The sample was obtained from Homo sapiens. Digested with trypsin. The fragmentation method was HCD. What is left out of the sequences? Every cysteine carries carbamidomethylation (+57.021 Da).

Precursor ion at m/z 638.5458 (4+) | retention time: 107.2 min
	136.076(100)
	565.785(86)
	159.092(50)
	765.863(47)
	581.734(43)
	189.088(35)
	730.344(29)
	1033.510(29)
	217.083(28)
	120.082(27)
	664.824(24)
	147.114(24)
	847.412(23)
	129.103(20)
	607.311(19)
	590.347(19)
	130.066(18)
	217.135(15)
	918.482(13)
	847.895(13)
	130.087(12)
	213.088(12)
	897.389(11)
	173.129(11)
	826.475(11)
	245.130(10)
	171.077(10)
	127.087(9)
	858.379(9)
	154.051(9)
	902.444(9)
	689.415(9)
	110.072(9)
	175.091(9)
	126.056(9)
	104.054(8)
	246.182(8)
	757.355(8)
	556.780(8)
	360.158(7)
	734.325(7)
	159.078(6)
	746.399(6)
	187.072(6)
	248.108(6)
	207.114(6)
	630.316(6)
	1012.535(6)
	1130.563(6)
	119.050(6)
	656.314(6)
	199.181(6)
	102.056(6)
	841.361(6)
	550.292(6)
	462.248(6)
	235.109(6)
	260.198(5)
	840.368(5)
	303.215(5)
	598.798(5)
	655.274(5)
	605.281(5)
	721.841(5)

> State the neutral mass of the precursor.
The value is 2550.154 Da, the product of (m/z − 1.00728) and 4.

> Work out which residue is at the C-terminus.
K = lysine.

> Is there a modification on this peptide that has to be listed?
Modifications to report: none.

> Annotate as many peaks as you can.
ion	m/z
y(1)	147.114
y(2)	303.215
y(4)	590.347
y(5)	689.415
y(6)	826.475
y(8)	1012.535
y(9)(2+)	550.292
y(10)(2+)	607.311
y(11)(2+)	664.824
y(12)(2+)	730.344
y(13)(2+)	765.863
b(2)	217.083
b(9)	858.379
y(1)-18	129.103
y(1)-17	130.087
y(10)-17(2+)	598.798
y(11)-17(2+)	656.314
y(13)-17(2+)	757.355
b(8)-17	655.274
b(9)-18	840.368
b(9)-17	841.361
a(2)	189.088
EG-28 internal	159.078
EG internal	187.072
YA-28 internal	207.114
YA internal	235.109
imm(E)	102.056
imm(M)	104.054
imm(H)	110.072
imm(Y)	136.076
imm(W)	159.092

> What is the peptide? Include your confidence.
#1 SEGGLGGNWYAMDNSGEHVTWRK	99%

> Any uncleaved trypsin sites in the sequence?
The chain stayed uncut after R22, which makes 1.

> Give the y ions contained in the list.
y1, y2, y4, y5, y6, y8, y9, y10, y11, y12 and y13.

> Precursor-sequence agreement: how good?
The calculated value is m/z 638.5409, and the resulting error is +7.6 ppm.

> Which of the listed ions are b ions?
b2 and b9.